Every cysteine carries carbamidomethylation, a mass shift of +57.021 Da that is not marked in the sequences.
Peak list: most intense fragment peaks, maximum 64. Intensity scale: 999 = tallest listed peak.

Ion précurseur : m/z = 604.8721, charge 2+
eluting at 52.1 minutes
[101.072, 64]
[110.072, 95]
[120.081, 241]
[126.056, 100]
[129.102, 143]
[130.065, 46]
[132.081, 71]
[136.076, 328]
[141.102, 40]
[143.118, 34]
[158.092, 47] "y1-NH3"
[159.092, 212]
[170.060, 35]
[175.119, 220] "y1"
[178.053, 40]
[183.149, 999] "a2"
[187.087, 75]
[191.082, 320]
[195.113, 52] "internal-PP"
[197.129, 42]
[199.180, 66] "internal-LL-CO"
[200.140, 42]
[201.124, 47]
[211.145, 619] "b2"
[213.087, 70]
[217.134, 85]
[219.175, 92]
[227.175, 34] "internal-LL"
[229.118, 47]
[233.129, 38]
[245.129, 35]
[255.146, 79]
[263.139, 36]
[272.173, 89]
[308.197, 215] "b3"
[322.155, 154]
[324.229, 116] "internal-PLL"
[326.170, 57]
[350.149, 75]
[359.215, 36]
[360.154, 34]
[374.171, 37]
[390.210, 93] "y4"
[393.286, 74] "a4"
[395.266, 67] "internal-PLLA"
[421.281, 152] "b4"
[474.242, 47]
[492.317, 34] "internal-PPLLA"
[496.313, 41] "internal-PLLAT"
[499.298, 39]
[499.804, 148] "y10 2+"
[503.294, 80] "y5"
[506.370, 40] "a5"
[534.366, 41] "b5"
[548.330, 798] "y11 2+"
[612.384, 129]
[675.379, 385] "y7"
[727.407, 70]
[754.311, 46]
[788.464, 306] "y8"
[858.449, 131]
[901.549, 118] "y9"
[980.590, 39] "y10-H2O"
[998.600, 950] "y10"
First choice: LPPLLATIASGR (firm, 99%)
Modified residues: none | Elemental formula: C55H97N15O15 | Monoisotopic mass: 1207.7289 Da | Bonds covered: 8 of 11 | Protein: MD-2-related lipid-recognition domain-containing protein (BOX15_Mlig001709g2, A0A267H6M9) | Species: Macrostomum lignano | Order not shown by the fragments: A6-T7, A9-G11

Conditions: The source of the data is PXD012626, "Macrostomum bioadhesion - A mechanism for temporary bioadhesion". The sample was obtained from Macrostomum lignano. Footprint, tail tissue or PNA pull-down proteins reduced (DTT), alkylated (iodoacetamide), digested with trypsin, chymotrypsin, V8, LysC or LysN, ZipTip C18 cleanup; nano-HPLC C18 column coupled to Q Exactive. Experimental condition: strain: DV1. Proteins were digested with trypsin. Data were collected with HCD fragmentation on Q Exactive.